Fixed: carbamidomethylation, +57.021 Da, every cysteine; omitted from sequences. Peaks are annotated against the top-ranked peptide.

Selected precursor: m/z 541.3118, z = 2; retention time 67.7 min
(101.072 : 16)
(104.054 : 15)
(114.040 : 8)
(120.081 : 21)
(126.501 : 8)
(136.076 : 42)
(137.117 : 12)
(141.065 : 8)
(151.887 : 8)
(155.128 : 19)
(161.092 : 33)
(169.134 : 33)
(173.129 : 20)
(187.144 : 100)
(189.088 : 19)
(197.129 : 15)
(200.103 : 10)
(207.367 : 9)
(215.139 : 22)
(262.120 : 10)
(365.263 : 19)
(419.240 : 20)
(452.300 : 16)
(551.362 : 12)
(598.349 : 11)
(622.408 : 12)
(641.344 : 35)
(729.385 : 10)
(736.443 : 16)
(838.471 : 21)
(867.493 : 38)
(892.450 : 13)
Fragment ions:
- y1, 155.128
- y3, 365.263
- y4, 452.300
- y5, 551.362
- y6, 622.408
- y7, 736.443
- y8, 867.493
- b2, 215.139
- y1-18, 137.117
- b2-18, 197.129
- a2, 187.144
- imm(M), 104.054
Best candidate: TLMNAVSPLK(+8)
Reliability: 0.99
Molecular formula: C41[13C]6H84N10[15N]2O14S; Error: -0.2 ppm; Protein: WASH complex subunit 5 (WASHC5, Q12768); Species: Homo sapiens; Measured neutral mass: 1080.609 Da; Order not shown by the fragments: T1-L2, P8-L9

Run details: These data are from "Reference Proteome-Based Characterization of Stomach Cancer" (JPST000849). The sample comes from Homo sapiens. Sample details: strain: MKN-45; material: cells; health: stomach cancer; fraction: fraction 7. Peptides were produced with trypsin as the protease. Acquisition details: instrument Q Exactive, fragmentation HCD.